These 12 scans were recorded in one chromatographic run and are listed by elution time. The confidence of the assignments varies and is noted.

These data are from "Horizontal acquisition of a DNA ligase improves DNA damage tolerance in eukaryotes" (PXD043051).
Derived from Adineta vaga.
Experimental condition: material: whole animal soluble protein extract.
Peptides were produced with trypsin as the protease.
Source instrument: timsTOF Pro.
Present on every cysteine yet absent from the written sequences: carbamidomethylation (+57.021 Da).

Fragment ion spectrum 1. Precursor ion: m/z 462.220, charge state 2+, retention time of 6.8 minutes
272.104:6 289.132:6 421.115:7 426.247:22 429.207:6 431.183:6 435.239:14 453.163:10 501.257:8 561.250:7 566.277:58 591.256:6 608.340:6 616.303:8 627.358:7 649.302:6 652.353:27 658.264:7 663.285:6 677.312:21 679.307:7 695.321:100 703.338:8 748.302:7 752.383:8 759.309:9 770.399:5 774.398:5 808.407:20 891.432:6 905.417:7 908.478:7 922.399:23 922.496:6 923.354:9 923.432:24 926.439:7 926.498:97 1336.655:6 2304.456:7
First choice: DLEMCKK [highly likely]
Molecular formula: C37H66N10O13S2
Monoisotopic mass: 922.4252 Da
Explained intensity: 40%
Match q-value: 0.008
Residues whose order the peaks leave open: C5-K7
Fragment annotation: y3 +CKK (435.239), y4 +M (566.277), y5 +E (695.321), y6 +L (808.407), y5-18 (677.312), b6-18 (759.309), p (923.432)

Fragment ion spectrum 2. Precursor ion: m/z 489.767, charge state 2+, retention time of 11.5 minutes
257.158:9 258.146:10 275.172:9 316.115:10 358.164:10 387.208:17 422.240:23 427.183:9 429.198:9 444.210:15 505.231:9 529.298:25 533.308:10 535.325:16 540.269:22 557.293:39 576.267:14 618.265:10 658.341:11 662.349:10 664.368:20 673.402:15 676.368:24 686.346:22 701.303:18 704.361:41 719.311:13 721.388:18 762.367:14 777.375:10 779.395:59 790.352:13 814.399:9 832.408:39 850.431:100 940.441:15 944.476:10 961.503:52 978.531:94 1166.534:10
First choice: KADELFQK [almost certain]
Molecular formula: C44H71N11O14
Monoisotopic mass: 977.5182 Da
Explained intensity: 66%
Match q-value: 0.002
Residues whose order the peaks leave open: Q7-K8
Fragment annotation: y2 +QK (275.172), y3 +F (422.240), y4 +L (535.325), y5 +E (664.368), y6 +D (779.395), y7 +A (850.431), b4 (444.210), b5 +L (557.293), b6 +F (704.361), y2-17 (258.146), y6-17 (762.367), b4-17 (427.183), b5-17 (540.269), b6-18 (686.346), a5 (529.298), a6 (676.368), p (978.531), ADE internal (316.115), DEL internal (358.164), ADEL internal (429.198), DELF internal (505.231)

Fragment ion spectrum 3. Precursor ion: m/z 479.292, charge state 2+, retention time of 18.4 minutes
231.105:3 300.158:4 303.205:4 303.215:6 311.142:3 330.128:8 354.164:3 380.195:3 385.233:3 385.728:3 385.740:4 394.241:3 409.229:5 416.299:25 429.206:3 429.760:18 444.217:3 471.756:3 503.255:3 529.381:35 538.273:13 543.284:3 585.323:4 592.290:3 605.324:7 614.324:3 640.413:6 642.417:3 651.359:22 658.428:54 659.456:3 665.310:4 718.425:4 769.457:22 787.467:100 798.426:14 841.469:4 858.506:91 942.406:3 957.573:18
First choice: GIEEILKR [highly likely]
Molecular formula: C42H76N12O13
Monoisotopic mass: 956.5655 Da
Explained intensity: 54%
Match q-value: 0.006
Residues whose order the peaks leave open: G1-I2, K7-R8
Fragment annotation: y2 +KR (303.215), y3 +L (416.299), y4 +I (529.381), y5 +E (658.428), y6 +E (787.467), y6^2 (394.241), b3 +GIE (300.158), b4 +E (429.206), y5-18 (640.413), y6-18 (769.457), y6-18^2 (385.233), y6-17^2 (385.728), p (957.573)

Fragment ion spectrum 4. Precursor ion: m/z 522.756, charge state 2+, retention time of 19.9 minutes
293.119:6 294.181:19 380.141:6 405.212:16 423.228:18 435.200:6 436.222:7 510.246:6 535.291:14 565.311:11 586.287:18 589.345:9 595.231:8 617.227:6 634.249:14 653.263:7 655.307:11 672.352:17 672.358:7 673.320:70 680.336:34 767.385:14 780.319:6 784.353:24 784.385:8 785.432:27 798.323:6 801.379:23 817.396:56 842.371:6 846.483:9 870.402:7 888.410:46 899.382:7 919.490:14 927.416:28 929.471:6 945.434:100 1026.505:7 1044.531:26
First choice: VGSQSYEFK [almost certain]
Molecular formula: C47H69N11O16
Monoisotopic mass: 1043.4924 Da
Explained intensity: 52%
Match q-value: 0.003
Residues whose order the peaks leave open: F8-K9
Fragment annotation: y2 +FK (294.181), y3 +E (423.228), y4 +Y (586.287), y5 +S (673.320), y6 +Q (801.379), y7 +S (888.410), y8 +G (945.434), y3-18 (405.212), y5-18 (655.307), y6-17 (784.353), y7-18 (870.402), y8-18 (927.416)

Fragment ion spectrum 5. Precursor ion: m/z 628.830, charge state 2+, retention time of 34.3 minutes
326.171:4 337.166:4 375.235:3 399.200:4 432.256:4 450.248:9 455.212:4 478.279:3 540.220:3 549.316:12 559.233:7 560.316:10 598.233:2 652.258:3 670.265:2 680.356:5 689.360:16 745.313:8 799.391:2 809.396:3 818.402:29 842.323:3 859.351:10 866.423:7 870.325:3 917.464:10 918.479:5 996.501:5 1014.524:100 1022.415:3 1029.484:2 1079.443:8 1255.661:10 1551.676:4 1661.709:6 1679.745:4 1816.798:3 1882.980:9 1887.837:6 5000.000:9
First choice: ELPVEEQGSLR [almost certain]
Molecular formula: C53H89N15O20
Monoisotopic mass: 1255.6408 Da
Explained intensity: 52%
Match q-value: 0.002
Residues whose order the peaks leave open: E1-L2, S9-R11
Fragment annotation: y3 +SLR (375.235), y4 +G (432.256), y5 +Q (560.316), y6 +E (689.360), y7 +E (818.402), y8 +V (917.464), y9 +P (1014.524), PVE internal (326.171), PVEE internal (455.212)

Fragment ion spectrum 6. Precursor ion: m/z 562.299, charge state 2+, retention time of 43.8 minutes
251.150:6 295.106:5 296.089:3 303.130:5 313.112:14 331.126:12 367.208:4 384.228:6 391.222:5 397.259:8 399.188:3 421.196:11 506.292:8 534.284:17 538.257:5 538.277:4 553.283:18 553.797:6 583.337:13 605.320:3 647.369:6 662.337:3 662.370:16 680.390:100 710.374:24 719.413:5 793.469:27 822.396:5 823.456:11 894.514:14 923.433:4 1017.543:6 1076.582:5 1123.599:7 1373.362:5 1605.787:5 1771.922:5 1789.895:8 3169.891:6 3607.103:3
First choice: DNTIPWHLK [almost certain]
Molecular formula: C52H78N14O14
Monoisotopic mass: 1122.5822 Da
Explained intensity: 53%
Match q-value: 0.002
Residues whose order the peaks leave open: D1-N2, H7-K9
Fragment annotation: y3 +HLK (397.259), y4 +W (583.337), y5 +P (680.390), y6 +I (793.469), y7 +T (894.514), b3 +DNT (331.126), b3-18 (313.112), a3 (303.130), p (1123.599), HL internal (251.150), IPWH internal (534.284)

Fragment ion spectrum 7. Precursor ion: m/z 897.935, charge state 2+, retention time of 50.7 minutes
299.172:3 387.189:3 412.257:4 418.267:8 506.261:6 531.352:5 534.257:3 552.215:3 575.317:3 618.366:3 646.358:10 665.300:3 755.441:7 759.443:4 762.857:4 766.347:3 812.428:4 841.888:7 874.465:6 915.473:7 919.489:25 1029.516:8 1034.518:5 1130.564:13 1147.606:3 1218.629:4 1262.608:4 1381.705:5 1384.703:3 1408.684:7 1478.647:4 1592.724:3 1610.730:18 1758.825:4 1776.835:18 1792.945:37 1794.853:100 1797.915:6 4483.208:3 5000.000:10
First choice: LASDFMTNCAH[Oxidation]ITLGK [almost certain]
Molecular formula: C76H123N21O25S2
Monoisotopic mass: 1793.8440 Da
Explained intensity: 53%
Residues whose order the peaks leave open: L1-A2, S3-D4, A10-H11, L14-K16
Fragment annotation: y4 (418.267), y5 +I (531.352), y7 +AH[Oxidation] (755.441), y8 +C (915.473), y9 +N (1029.516), y10 +T (1130.564), y12 +FM (1408.684), y14 +SD (1610.730), b4 (387.189), b5 +F (534.257), b6 +M (665.300), b7 +T (766.347), b13 (1478.647), y9-18^2 (506.261), y14-18 (1592.724), p (1794.853)

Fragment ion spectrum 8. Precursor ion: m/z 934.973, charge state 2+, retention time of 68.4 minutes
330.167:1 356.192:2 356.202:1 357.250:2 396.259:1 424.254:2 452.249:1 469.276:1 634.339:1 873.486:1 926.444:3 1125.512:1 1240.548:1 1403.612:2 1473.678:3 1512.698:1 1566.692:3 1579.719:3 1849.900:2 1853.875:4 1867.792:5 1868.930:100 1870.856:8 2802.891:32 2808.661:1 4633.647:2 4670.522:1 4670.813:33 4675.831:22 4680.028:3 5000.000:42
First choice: KGPIPLPDDDDSFDPIK [about even]
Fragment annotation: y3 +PIK (357.250), y13 (1473.678), b4 (396.259), b14 (1512.698), p-17^2 (926.444), p (1868.930)

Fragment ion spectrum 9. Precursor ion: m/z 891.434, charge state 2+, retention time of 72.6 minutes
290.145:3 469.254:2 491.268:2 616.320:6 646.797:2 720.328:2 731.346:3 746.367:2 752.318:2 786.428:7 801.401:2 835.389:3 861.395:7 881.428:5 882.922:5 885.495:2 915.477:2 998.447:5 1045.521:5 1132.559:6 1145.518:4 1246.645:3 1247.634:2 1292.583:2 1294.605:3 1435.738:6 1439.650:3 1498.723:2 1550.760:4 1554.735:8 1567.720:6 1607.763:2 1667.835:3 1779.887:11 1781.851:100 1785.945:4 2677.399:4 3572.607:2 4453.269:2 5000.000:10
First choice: LTQFFFHDVLEDDR [more likely than not] / LTQFFFHDILDDDR [less likely]
The fragments do not clearly separate these candidates.
Fragment annotation for the leading candidate: y2 +DR (290.145), y6 (746.367), y7 +D (861.395), y8 +H (998.447), y9 +F (1145.518), y10 +F (1292.583), y10^2 (646.797), y11 +F (1439.650), y11^2 (720.328), y12 +Q (1567.720), b13 (1607.763), b10-17^2 (616.320), p-17^2 (882.922), p (1781.851)

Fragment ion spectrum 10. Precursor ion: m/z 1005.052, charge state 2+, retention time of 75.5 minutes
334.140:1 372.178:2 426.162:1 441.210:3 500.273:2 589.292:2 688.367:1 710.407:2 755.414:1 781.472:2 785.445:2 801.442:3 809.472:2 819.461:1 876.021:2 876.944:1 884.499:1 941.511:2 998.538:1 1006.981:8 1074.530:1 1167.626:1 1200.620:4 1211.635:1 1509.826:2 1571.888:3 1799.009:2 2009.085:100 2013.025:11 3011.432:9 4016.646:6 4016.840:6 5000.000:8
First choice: [Acetyl]-TDLKPIVPSIVVQEEGSR [highly likely]
Molecular formula: C88H149N23O30
Monoisotopic mass: 2008.0841 Da
Explained intensity: 59%
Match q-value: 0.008
Residues whose order the peaks leave open: T1-L3, P5-I6, P8-R18
Fragment annotation: y11 (1200.620), y14 +PIV (1509.826), y14^2 (755.414), y15^2 +K (819.461), b3 +[Acetyl]-TDL (372.178), b4 +K (500.273), b6 +PI (710.407), b7 +V (809.472), y9-18 (998.538), p (2009.085)

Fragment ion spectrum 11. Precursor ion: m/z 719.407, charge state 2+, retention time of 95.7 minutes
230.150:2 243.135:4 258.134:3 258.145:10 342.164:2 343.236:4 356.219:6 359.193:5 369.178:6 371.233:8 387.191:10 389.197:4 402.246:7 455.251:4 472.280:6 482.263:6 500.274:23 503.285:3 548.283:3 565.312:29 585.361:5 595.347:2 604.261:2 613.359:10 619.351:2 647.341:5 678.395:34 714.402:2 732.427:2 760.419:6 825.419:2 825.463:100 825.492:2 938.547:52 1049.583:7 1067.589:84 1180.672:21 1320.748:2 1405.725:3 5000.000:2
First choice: TGVLEIFLYNLR [about even] / TGLVEIFLYNLR [less likely]
These differ by one swap of neighbours.
Fragment annotation for the leading candidate: y3 +NLR (402.246), y4 +Y (565.312), y5 +L (678.395), y6 +F (825.463), y7 +I (938.547), y8 +E (1067.589), y9 +L (1180.672), b3 +TGV (258.145), b4 +L (371.233), b5 +E (500.274), b6 +I (613.359), b7 +F (760.419), y4-17 (548.283), y8-18 (1049.583), b5-18 (482.263), b6-18 (595.347), a3 (230.150), a4 (343.236), a5 (472.280), a6 (585.361), a7 (732.427), LE internal (243.135), LEI internal (356.219), LEIF internal (503.285)

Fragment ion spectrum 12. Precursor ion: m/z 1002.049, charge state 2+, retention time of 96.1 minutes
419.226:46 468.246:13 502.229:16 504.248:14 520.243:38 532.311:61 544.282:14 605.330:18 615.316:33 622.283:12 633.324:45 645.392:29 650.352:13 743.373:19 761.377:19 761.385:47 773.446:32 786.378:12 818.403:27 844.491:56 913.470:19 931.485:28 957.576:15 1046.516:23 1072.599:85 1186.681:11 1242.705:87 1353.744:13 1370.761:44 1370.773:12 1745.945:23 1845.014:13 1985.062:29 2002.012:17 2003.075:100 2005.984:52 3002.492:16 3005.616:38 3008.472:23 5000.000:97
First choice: ASIFDLQGIDVAQILANSK [highly likely]
Molecular formula: C89H147N23O29
Monoisotopic mass: 2002.0735 Da
Explained intensity: 26%
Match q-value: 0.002
Residues whose order the peaks leave open: A1-S2, I3-F4, D5-V11, L15-K19
Fragment annotation: y5 (532.311), y6 +I (645.392), y7 +Q (773.446), y8 +A (844.491), y17 (1845.014), b4 (419.226), p (2003.075)